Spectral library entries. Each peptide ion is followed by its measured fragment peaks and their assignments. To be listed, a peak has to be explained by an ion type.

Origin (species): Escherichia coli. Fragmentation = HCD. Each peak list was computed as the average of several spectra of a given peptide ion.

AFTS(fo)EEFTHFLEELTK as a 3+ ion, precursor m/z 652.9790
147.113 0.22 [y1], 187.145 0.06 [internal-LT-CO], 189.088 0.07 [internal-TS(fo)-CO], 191.118 1.00 [a2], 199.072 0.05 [internal-TS(fo)-H2O]
215.139 0.09 [internal-LT], 217.082 0.07 [internal-TS(fo)], 219.113 0.28 [b2], 221.129 0.07 [internal-FT-CO], 230.151 0.06 [y2-H2O]
248.161 0.22 [y2], 249.124 0.09 [internal-FT], 259.092 0.08 [internal-EE], 320.161 0.05 [b3], 361.244 0.08 [y3]
475.169 0.07 [internal-TS(fo)EE], 490.287 0.10 [y4], 508.775 0.05 [y8 2+], 559.302 0.05 [y9 2+], 619.331 0.09 [y5]
697.359 0.05 [y11 2+], 732.417 0.16 [y6], 761.877 0.05 [y12 2+], 762.380 0.05 [y12 2+ isotope], 810.381 0.12 [y13-H2O 2+]
819.389 0.13 [y13 2+], 819.885 0.14 [y13 2+ isotope], 869.914 0.32 [y14 2+], 879.484 0.24 [y7], 1016.543 0.19 [y8]
1117.587 0.11 [y9], 1264.658 0.05 [y10]
Chance of being right: 98%

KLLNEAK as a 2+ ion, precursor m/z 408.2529
102.056 0.17 [immonium E], 129.103 1.00 [y1-H2O], 130.087 0.39 [y1-NH3], 147.113 0.51 [y1], 200.140 0.06 [y2-H2O]
218.151 0.30 [y2], 225.161 0.05 [b2-NH3], 315.131 0.05 [internal-NEA], 329.183 0.06 [y3-H2O], 347.194 0.05 [y3]
357.183 0.08 [internal-LNE], 399.742 0.08 [p-NH3 2+], 428.218 0.04 [internal-LNEA], 461.237 0.10 [y4], 470.268 0.04 [internal-LLNE]
574.322 0.25 [y5], 575.318 0.06 [y5 isotope], 581.330 0.05 [b5-NH3], 598.357 0.06 [b5], 669.397 0.05 [b6]
687.405 0.27 [y6]
Chance of being right: 99%

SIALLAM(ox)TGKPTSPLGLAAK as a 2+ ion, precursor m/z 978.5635
104.053 0.11 [immonium M], 129.102 0.57 [y1-H2O], 130.086 0.10 [y1-NH3], 147.113 0.18 [y1], 173.128 1.00 [a2]
201.123 0.47 [b2], 218.150 0.13 [y2], 272.160 0.38 [b3], 287.171 0.09 [internal-TGK], 289.186 0.08 [y3]
367.233 0.06 [b4-H2O], 369.249 0.08 [internal-ALLA], 385.246 0.08 [b4], 459.292 0.05 [y5], 756.468 0.04 [y8]
954.561 0.34 [y10], 1139.676 0.04 [y12]
Chance of being right: 99%

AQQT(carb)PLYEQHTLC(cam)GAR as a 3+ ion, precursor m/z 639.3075
101.071 0.59 [immonium Q], 110.072 0.40 [immonium H], 136.076 0.55 [immonium Y], 175.119 0.75 [y1], 183.077 0.22 [b2-NH3]
200.103 0.55 [b2], 328.161 0.15 [b3], 374.207 0.13 [internal-PLY], 463.206 0.24 [y4], 576.291 0.27 [y5]
617.784 0.52 [y10 2+], 674.326 0.23 [y11 2+], 677.339 0.56 [y6], 713.846 0.14 [y12-H2O 2+], 714.345 0.19 [y12-NH3 2+]
722.852 1.00 [y12 2+], 814.397 0.57 [y7], 845.410 0.32 [b7], 942.455 0.42 [y8], 958.456 0.14 [p 2+]
1071.498 0.40 [y9], 1234.560 0.41 [y10]
Chance of being right: 99%

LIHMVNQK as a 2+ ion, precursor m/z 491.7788
110.071 0.95 [immonium H], 129.102 0.62 [y1-H2O], 130.086 0.25 [y1-NH3], 147.113 0.36 [y1], 199.180 0.62 [a2]
227.175 0.09 [b2], 258.144 0.16 [y2-NH3], 364.234 0.24 [b3], 378.693 1.00 [y6 2+], 389.215 0.13 [y3]
482.212 0.10 [internal-HMVN], 488.282 0.20 [y4], 619.323 0.40 [y5]
Chance of being right: 99%